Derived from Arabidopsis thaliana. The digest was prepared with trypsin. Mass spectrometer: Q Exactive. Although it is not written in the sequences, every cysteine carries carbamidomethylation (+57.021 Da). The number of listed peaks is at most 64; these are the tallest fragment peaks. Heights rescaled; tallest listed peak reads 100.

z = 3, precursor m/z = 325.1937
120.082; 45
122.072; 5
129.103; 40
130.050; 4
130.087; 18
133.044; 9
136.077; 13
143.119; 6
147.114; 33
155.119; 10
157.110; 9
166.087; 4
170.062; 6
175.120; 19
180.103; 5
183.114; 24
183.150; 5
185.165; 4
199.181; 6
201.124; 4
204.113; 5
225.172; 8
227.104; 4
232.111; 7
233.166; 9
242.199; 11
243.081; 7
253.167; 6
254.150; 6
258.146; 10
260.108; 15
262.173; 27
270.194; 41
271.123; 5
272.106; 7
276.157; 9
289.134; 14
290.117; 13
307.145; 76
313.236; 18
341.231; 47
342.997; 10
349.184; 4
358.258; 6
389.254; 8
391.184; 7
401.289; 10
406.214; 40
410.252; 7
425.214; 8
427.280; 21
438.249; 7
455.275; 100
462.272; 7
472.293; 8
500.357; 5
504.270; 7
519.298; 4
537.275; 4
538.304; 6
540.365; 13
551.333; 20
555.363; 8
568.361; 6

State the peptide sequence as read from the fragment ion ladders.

With a charge of 3+, the precursor at m/z 325.1937 amounts to 972.559 Da as a neutral molecule.

y series read C-terminus first; origin at water plus a proton (19.018):
y1 147.114: +128.096 = K
y2 307.145: +160.031 = C(+57.02)
y3 406.214: +99.069 = V
y4 519.298: +113.084 = L/I
Intact peptide (MH+) less the final y ion: 454.27 = an open gap

With a proton (1.007) as the starting point, the b ladder from the N-terminus reads:
b2 270.194: +269.187 = maybe L/I + R; order not shown
b3 341.231: +71.037 = A
b4 455.275: +114.044 = N
b5 568.361: +113.086 = L/I
From: last b ion; to: whole peptide (MH+ - H2O); difference: 387.19 = an open gap

What the steps support is <269.187>ANLVCK; they leave the rest open. Read L as L or I.

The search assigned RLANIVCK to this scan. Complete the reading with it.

RL accounts for the 269.187 gap (calc. 269.185).
Whole peptide: calculated 972.554 Da, measured 972.559.

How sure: 0.99
Peak annotations:
y1	147.114
y2	307.145
y3	406.214
y4	519.298
b2	270.194
b3	341.231
b4	455.275
b5	568.361
y1-H2O	129.103
y1-NH3	130.087
y2-H2O	289.134
y2-NH3	290.117
b2-NH3	253.167
b4-NH3	438.249
b5-NH3	551.333
a2	242.199
a3	313.236
a4	427.280
a5	540.365
internal-VC-CO	232.111
internal-VC	260.108
imm(C(cam))	133.044